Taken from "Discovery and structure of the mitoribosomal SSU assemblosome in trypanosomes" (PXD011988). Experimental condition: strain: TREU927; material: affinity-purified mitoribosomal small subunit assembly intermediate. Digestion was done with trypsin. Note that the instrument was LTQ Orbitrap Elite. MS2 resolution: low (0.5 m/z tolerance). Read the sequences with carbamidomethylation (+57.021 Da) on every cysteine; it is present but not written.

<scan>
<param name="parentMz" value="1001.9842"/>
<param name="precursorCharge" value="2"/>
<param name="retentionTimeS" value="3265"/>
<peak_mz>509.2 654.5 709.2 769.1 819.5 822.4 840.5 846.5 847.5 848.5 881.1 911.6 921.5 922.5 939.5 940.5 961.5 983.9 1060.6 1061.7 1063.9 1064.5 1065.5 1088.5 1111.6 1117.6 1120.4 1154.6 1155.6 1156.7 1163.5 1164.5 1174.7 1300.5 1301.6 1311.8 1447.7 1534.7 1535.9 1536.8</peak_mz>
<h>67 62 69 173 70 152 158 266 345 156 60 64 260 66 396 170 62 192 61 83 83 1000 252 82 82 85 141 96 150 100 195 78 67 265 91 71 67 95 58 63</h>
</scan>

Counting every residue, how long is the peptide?
Residues: 17.

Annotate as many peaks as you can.
mz,ion
1064.5,y9
939.5,b8
1300.5,y11
921.5,b8-H2O
1065.5,y9 13C
1163.5,y10
940.5,b8 13C
840.5,b7
822.4,b7-H2O
1534.7,y13
1301.6,y11 13C
1164.5,y10 13C
709.2,y6
1447.7,y12
509.2,y4
922.5,b8-H2O 13C
911.6,a8
881.1,y15²⁺
1535.9,y13 13C

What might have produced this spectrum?
1. ELLLSFHVPEEAEAMCK (prob. 99%)

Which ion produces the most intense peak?
m/z 1064.5, ion y9, the last 9 residues (PEEAEAMCK), charge 1+.

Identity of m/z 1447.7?
At m/z 1447.7 the ion is y12, which denotes the last 12 residues (FHVPEEAEAMCK), charge 1+.

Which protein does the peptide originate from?
Uncharacterized protein (Tb05.28F8.800, Q57W22), residues 501 to 517.

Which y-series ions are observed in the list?
y4, y6, y9, y10, y11, y12, y13 and y15.